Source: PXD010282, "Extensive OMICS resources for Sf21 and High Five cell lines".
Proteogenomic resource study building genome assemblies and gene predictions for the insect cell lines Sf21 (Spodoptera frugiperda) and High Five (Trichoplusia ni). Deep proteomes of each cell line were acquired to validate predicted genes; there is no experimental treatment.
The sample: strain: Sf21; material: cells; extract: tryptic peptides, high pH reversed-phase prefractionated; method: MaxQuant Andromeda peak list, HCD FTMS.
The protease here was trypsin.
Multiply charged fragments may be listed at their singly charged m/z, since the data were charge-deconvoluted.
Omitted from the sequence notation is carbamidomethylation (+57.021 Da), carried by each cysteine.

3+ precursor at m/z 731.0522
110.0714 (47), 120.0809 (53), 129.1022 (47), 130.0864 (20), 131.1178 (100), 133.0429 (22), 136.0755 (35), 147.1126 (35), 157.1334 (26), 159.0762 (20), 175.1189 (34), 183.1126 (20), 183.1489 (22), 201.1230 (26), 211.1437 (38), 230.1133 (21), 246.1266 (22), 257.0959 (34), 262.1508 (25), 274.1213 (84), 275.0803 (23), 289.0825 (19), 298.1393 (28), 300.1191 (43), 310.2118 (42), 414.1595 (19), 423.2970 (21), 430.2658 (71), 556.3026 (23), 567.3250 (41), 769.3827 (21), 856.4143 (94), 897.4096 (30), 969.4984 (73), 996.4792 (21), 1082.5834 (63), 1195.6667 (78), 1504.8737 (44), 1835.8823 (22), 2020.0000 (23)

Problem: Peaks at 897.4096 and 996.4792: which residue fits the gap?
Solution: Peak-to-peak difference 99.0696; matches valine (V), residue mass 99.0684.

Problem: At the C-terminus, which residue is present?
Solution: The residue is lysine (K).

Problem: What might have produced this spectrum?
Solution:
1. LCNPSDPLVLLISSDHPSVK - 99%

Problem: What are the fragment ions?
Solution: [(110.07, "imm. H"), (129.10, "y1-18"), (130.09, "y1-17"), (133.04, "imm. C(cam)"), (147.11, "y1"), (183.11, "int(IS-18)"), (183.15, "int(PL-28)"), (201.12, "int(IS)"), (211.14, "int(PL)"), (246.13, "a2"), (274.12, "b2"), (275.08, "int(CN)"), (300.12, "int(PSD)"), (310.21, "int(PLV)"), (414.16, "int(NPSD)"), (423.30, "int(PLVL)"), (430.27, "y4"), (567.33, "y5"), (769.38, "y7"), (856.41, "y8"), (897.41, "b8"), (969.50, "y9"), (996.48, "b9"), (1082.58, "y10"), (1195.67, "y11"), (1504.87, "y14")]

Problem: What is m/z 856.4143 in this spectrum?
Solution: The identity of the m/z 856.4143 peak is y8: the last 8 residues (SSDHPSVK), charge 1+.

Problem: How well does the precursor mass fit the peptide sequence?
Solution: Theory gives m/z 731.0524; the error is then -0.3 ppm.

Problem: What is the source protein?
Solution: Uncharacterized protein LOC118267616 (LOC118267616, A0A9R0D2B5, Spodoptera frugiperda), residues 624 to 643 (other genes whose proteins hold it: 2).